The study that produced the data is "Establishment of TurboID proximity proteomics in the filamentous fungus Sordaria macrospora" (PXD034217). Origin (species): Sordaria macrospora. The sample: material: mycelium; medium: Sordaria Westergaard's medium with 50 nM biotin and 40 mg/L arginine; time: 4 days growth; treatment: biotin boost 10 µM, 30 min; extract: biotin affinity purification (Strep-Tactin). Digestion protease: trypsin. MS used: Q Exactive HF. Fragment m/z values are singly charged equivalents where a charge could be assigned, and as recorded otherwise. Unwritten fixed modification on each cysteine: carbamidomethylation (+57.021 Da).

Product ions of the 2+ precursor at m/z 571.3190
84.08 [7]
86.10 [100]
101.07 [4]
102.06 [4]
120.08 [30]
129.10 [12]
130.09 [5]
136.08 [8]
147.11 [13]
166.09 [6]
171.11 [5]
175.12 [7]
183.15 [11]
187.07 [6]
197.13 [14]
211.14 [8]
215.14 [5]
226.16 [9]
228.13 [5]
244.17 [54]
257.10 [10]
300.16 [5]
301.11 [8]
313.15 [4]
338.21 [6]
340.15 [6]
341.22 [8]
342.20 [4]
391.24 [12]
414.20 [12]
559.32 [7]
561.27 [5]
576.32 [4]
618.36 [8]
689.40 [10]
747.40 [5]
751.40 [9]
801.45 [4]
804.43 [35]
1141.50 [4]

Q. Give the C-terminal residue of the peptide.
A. K, lysine.

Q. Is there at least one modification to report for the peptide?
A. Yes, as follows: cyclisation to pyroglutamate on the N-terminus.

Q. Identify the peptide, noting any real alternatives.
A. (pyro)-QIIGENLFPK
Confidence: 99%
Also possible: nothing close

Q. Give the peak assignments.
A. 147.11 y1; 244.17 y2; 391.24 y3; 618.36 y5; 747.40 y6; 804.43 y7; 338.21 b3; 751.40 b7; 129.10 y1-H2O; 130.09 y1-NH3; 226.16 y2-H2O; 197.13 a2; 171.11 int IG; 187.07 int GE; 228.13 int NL; 300.16 int IGE; 301.11 int GEN; 414.20 int IGEN; 84.08 immonium K-NH3; 86.10 immonium L/I; 101.07 immonium Q; 102.06 immonium E; 120.08 immonium F

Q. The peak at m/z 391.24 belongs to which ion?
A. m/z 391.24: y3, the last 3 residues (FPK), charge 1+.

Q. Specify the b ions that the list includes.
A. b3 and b7.

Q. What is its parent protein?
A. Polyadenylate-binding protein (SMACR_03445, A0A8S8ZXM2), residues 674 to 683.

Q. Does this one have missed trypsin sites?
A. None present.